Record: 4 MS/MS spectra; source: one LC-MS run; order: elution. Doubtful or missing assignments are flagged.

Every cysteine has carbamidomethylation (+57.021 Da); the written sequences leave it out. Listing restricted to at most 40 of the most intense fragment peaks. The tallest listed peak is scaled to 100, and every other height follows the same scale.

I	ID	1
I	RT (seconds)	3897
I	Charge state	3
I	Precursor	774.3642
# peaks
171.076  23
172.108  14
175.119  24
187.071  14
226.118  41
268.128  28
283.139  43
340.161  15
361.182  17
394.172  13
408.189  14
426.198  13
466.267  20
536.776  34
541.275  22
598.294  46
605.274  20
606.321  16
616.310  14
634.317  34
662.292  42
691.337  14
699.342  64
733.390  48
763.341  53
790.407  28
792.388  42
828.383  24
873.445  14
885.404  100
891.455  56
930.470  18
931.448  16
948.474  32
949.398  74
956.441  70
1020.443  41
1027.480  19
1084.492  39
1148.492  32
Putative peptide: TGPP(ox)GPP(ox)GVVGPQGAAGETGPM(ox)GER
Confidence: outside chance
Lower-ranked matches: TGPP(ox)GPP(ox)GVVGPQGAAGETGP(ox)MGER [outside chance]
Assignments for the first candidate: {"175.119": "y1+", "268.128": "GPP(ox) internal", "283.139": "GPQ internal", "340.161": "GPQG internal", "361.182": "y3+", "408.189": "b5-H2O+", "426.198": "b5+", "466.267": "PP(ox)GVV internal", "541.275": "y5-CH4SO+", "598.294": "y6-CH4SO+", "605.274": "y5+", "662.292": "y6+", "699.342": "y7-CH4SO+", "763.341": "y7+", "792.388": "b9+", "828.383": "y8-CH4SO+", "873.445": "b10-H2O+", "885.404": "y9-CH4SO+", "891.455": "b10+", "930.470": "b11-H2O+", "948.474": "b11+", "949.398": "y9+", "956.441": "y10-CH4SO+", "1020.443": "y10+", "1027.480": "y11-CH4SO+", "1148.492": "y12+"}

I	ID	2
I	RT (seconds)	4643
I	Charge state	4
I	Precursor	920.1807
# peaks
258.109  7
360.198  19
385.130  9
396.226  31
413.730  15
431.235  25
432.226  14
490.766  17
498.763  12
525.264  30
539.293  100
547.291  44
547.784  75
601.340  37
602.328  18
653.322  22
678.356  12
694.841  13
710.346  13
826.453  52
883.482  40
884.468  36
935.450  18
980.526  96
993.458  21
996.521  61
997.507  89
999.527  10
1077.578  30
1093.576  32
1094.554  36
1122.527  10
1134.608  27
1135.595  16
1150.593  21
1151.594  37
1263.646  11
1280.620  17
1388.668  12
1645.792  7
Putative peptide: AGEPGLQGPAGPP(ox)GEKGEP(ox)GDDGPSGAEGPPGPQGLAGQR
Confidence: outside chance
Lower-ranked matches: AGEPGLQGPAGPP(ox)GEKGEPGDDGPSGAEGPP(ox)GPQGLAGQR [outside chance]
Assignments for the first candidate: {"258.109": "b3+", "360.198": "y3+", "396.226": "PGLQ internal", "413.730": "y8++", "431.235": "y4+", "490.766": "y10++", "525.264": "b6+", "539.293": "y11++", "601.340": "y6+", "653.322": "b7+", "710.346": "b8+", "826.453": "y8+", "883.482": "y9+", "935.450": "b11+", "980.526": "y10+", "1077.578": "y11+", "1134.608": "y12+", "1263.646": "y13+", "1645.792": "b18+"}

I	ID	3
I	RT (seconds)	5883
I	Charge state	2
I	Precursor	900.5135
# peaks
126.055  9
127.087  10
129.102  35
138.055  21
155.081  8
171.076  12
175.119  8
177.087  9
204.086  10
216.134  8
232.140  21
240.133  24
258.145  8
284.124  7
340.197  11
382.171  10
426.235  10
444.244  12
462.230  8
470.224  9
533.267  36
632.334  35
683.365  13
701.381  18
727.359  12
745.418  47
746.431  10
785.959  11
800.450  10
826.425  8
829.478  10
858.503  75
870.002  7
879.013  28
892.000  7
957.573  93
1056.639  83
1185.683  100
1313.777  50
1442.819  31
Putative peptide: unknown

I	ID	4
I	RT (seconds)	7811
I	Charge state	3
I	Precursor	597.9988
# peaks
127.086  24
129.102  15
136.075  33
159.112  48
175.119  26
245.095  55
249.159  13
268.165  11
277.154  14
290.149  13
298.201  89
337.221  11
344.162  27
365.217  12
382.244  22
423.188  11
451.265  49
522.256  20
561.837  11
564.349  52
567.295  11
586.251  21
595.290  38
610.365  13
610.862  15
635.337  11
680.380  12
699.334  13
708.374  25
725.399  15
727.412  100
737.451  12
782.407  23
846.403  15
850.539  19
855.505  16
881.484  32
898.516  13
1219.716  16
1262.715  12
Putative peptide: no confident match

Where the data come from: This sample is of Homo sapiens origin. Sample conditions: material: cartilage tissue; clinical group: osteoarthritis; extract: tryptic peptide digest. Protease used: trypsin. How were the spectra acquired? On Q Exactive, using HCD.